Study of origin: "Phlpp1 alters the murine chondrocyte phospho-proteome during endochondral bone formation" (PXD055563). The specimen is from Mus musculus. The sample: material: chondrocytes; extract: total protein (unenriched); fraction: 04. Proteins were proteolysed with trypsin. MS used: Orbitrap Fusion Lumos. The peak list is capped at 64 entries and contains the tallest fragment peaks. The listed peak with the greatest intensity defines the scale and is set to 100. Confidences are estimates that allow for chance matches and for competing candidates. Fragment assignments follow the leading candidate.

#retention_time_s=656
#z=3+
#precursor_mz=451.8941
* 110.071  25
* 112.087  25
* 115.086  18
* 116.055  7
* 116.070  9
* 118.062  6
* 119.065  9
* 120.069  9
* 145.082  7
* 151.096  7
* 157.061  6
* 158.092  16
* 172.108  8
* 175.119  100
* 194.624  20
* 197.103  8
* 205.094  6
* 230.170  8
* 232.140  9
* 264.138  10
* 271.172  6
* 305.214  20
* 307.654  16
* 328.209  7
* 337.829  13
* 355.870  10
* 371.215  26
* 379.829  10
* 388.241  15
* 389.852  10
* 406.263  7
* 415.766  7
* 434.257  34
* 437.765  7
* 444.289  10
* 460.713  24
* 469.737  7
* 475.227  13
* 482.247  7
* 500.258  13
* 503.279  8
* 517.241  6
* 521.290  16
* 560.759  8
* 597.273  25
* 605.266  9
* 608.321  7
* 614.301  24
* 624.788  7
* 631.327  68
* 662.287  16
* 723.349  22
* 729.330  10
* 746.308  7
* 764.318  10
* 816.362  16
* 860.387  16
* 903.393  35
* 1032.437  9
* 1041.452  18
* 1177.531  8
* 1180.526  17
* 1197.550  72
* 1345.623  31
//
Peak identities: {"immonium R-NH3": 112.087, "y1-NH3": 158.092, "y1": 175.119, "y3++": 194.624, "tag ion": 305.214, "y5-NH3++": 307.654, "y3-NH3": 371.215, "y3": 388.241, "a1": 406.263, "b1": 434.257, "y8++": 460.713, "y4-NH3": 500.258, "b2-H2O": 503.279, "b2": 521.290, "b3": 608.321, "y5-NH3": 614.301, "y5": 631.327, "b4": 723.349, "y6-NH3": 729.330, "y7-NH3": 816.362, "y8-NH3": 903.393}
Ranking:
- (tmtpro)-ESSDNEGRR	99%
Modifications: a TMTpro tag on the N-terminus; Molecular formula: C46[13C]7H89N17[15N]2O22; Share of listed intensity explained: 50%; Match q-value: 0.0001; Source protein: E3 ubiquitin-protein ligase MARCHF7 (Marchf7, Q9WV66); Location: 271-279; Observed mass: 1352.660 Da; Residues the ladder does not order: N5-E6, G7-R8